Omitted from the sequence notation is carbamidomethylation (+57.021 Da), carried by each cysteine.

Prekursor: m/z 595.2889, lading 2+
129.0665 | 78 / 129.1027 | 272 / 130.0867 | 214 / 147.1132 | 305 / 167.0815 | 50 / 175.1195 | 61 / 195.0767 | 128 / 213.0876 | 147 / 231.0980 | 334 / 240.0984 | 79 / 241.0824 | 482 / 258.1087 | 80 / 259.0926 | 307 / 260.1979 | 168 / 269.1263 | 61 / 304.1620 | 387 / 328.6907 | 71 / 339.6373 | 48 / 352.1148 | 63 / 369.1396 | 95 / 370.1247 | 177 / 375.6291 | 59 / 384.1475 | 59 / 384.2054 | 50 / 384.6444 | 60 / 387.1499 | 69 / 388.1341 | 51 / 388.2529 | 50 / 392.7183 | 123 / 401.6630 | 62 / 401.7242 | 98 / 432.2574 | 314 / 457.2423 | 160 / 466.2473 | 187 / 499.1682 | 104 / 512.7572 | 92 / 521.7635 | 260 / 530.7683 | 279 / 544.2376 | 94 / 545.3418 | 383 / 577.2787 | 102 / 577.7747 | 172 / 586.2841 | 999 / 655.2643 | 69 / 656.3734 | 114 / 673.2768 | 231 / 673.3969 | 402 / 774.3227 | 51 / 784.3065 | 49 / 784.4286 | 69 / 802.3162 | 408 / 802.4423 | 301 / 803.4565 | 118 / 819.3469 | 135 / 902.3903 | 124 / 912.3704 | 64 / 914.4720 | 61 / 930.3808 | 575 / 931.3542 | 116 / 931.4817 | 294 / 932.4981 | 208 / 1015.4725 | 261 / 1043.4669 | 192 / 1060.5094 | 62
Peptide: EREEEEQLK (strong)
Molecular formula: C48H80N14O21; Theoretical neutral mass: 1188.5622 Da; Mass error: +0.8 ppm; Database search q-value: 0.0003; Protein match: Gap junction alpha-3 protein (GJA3, Q9Y6H8); Residues: 108-116; Protein's organism: Homo sapiens; Neutral mass: 1188.563 Da
Peak assignments: 586.2841 = p-H2O(2+) | 930.3808 = b7 | 802.3162 = b6 | 147.1132 = y1 | 530.7683 = y8(2+) | 129.1027 = y1-H2O | 1015.4725 = a8 | 521.7635 = y8-H2O(2+) | 673.2768 = b5 | 130.0867 = y1-NH3 | 1043.4669 = b8 | 370.1247 = int. EEE-H2O | 260.1979 = y2 | 902.3903 = a7 | 369.1396 = int. EEQ-H2O | 544.2376 = b4 | 387.1499 = int. EEQ | 655.2643 = b5-H2O | 912.3704 = b7-H2O | 1060.5094 = y8 | 401.6630 = b6(2+) | 269.1263 = b2-NH3 | 388.1341 = int. EEE | 774.3227 = a6 | 388.2529 = y3 | 784.3065 = b6-H2O

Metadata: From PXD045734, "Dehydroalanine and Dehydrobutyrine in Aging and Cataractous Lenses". Sample: Homo sapiens. Experimental condition: material: lens fiber cells; extract: urea-insoluble fraction. Peptides were generated by digestion with trypsin. Instrument used: Q Exactive. Fragmentation used: HCD.